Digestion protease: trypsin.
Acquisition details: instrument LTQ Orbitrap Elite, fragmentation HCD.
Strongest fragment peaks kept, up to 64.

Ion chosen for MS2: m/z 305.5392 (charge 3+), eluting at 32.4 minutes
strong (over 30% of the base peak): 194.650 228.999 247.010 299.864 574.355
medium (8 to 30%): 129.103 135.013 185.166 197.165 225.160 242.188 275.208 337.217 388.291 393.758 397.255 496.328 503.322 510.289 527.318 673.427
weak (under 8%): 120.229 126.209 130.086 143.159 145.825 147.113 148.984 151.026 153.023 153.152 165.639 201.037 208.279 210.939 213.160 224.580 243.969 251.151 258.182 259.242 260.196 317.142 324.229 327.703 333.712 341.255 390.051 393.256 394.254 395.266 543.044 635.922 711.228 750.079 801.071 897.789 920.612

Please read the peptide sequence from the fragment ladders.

The neutral mass of the precursor (m/z 305.5392, 3+) is 913.596 Da.

y ladder from the C-terminus, baseline water + proton = 19.018:
y1 147.113: +128.095 = K
y2 275.208: +128.095 = K
y3 388.291: +113.083 = L/I
y4 503.322: +115.031 = D
y5 574.355: +71.033 = A
y6 673.427: +99.072 = V
Gap from the last y ion to MH+: 241.18 = a gap consistent with K + L/I

Reading the b ions from the N-terminus, with a proton (1.007) as the start:
b2 242.188: +241.181 = a gap consistent with K + L/I
b3 341.255: +99.067 = V
b(n) 527.318: +186.063 = a gap consistent with W, or A + D, or E + G
Subtracting water and the last b ion from MH+: 369.27 = a stretch of undetermined residues

These steps get as far as [241.181 Da]VADLKK, leaving the gaps open. I and L are not distinguished.

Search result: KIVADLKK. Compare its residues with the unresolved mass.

241.181: KI, 241.179 by calculation
Its calculated mass is 913.596 Da, and the precursor gives 913.596.

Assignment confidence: 0.99
Fragment assignments:
129.103	y1-18
130.086	y1-17
147.113	y1
185.166	internal IV-28
194.650	y3^2+
213.160	internal IV
225.160	b2-17
242.188	b2
258.182	y2-17
275.208	y2
299.864	precursor-17^3+
324.229	b3-17
337.217	y6^2+
341.255	b3
388.291	y3
393.758	y7^2+
395.266	b4-17
503.322	y4
510.289	b5-17
527.318	b5
574.355	y5
673.427	y6